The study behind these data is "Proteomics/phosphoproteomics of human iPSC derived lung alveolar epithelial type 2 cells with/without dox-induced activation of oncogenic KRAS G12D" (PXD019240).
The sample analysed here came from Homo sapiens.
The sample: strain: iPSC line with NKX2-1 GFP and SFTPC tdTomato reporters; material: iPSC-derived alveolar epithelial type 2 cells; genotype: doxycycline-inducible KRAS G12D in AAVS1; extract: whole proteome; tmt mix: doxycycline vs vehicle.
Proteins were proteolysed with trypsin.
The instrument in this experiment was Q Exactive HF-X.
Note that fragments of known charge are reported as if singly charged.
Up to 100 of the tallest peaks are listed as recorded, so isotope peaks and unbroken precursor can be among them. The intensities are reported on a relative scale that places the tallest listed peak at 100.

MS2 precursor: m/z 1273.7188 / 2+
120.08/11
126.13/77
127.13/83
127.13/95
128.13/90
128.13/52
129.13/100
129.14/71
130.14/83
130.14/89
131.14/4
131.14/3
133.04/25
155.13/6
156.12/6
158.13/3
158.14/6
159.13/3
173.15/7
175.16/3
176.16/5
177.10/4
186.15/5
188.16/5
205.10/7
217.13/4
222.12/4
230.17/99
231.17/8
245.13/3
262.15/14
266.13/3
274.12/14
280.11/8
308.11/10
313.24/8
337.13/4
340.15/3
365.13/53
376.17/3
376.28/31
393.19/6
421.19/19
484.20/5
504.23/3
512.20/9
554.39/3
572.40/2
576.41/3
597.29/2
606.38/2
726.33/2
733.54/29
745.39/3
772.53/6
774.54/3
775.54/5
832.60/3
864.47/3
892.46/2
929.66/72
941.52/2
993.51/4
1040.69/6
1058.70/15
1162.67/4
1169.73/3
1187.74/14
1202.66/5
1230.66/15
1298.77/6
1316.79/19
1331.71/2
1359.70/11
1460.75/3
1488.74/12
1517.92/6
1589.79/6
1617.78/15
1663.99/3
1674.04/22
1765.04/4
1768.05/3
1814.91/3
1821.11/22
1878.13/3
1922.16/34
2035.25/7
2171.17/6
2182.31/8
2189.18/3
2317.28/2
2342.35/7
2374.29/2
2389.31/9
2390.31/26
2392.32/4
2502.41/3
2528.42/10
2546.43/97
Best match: GFC(+57.02)FITFK(+229.16)EEEPVK(+229.16)K(+229.16)
ID confidence: 0.99
Other contenders: none close
Monoisotopic mass: 2545.4223 Da
Precursor error: +0.3 ppm
Matched intensity: 87%
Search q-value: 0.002
Source protein: Heterogeneous nuclear ribonucleoprotein D0 (HNRNPD, Q14103)
Neutral mass: 2545.423 Da
Residues the ladder does not order: G1-F2
Fragment annotation:
120.08 → immonium F
126.13 → tag reporter
127.13 → tag reporter
127.13 → tag reporter
128.13 → tag reporter
128.13 → tag reporter
129.13 → tag reporter
129.14 → tag reporter
130.14 → tag reporter
130.14 → tag reporter
131.14 → tag reporter
131.14 → tag reporter
133.04 → immonium C(cam)
177.10 → a2
205.10 → b2
230.17 → cleaved tag
231.17 → cleaved tag iso1
280.11 → internal FC(+57.02)-CO
308.11 → internal FC(+57.02)
337.13 → a3
365.13 → b3
376.28 → y1
421.19 → internal C(+57.02)FI
484.20 → a4
512.20 → b4
554.39 → internal PVK(+229.16)
606.38 → internal TFK(+229.16)
726.33 → b6
733.54 → y2
745.39 → internal K(+229.16)EEE
832.60 → y3
929.66 → y4
1040.69 → y5-H2O
1058.70 → y5
1162.67 → y13-H2O++
1169.73 → y6-H2O
1187.74 → y6
1202.66 → a8
1230.66 → b8
1298.77 → y7-H2O
1316.79 → y7
1331.71 → a9
1359.70 → b9
1460.75 → a10
1488.74 → b10
1589.79 → a11
1617.78 → b11
1674.04 → y8
1821.11 → y9
1922.16 → y10
2035.25 → y11
2171.17 → b14
2182.31 → y12
2342.35 → y13
2546.43 → precursor